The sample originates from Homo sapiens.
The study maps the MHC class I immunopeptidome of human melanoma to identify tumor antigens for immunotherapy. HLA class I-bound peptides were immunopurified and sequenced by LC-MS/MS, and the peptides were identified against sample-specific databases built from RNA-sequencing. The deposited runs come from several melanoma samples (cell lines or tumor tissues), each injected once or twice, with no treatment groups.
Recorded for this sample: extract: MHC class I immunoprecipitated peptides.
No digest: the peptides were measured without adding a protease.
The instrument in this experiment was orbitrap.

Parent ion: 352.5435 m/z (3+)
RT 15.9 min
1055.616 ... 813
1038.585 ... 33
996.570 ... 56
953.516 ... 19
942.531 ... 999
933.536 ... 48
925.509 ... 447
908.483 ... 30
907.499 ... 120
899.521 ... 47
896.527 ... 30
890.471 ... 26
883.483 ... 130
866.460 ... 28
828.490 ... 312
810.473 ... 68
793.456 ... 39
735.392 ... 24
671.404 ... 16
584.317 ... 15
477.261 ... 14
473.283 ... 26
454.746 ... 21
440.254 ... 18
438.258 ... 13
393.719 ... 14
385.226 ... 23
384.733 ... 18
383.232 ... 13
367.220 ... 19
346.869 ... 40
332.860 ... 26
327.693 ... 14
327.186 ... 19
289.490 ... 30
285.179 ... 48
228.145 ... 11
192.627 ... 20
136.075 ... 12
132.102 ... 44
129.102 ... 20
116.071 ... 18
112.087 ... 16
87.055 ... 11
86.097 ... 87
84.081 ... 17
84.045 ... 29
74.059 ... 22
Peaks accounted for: Q-NH3 immonium at 84.045; L/I immonium at 86.097; N immonium at 87.055; R-NH3 immonium at 112.087; y1 at 132.102; b3^2 at 192.627; b2 at 228.145; b6^2 at 327.693; p-NH3^3 at 346.869; b3-NH3 at 367.220; y3-NH3 at 385.226; b4-NH3 at 438.258; y4 at 473.283; y5-NH3 at 584.317; b7-NH3 at 793.456; b7 at 810.473; y7 at 828.490; y8 at 899.521; b8-NH3 at 907.499; p at 1055.616
Call: RARAQARNL
Match confidence: almost certain, 99%
Modified residues: none
Elemental formula: C42H78N20O12
Precursor error: -2.0 ppm
Cleavages seen: 7 of 8
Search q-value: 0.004
Source protein: Apolipoprotein L2 (APOL2, Q9BQE5)
Species: Homo sapiens
Order not shown by the fragments: A4-Q5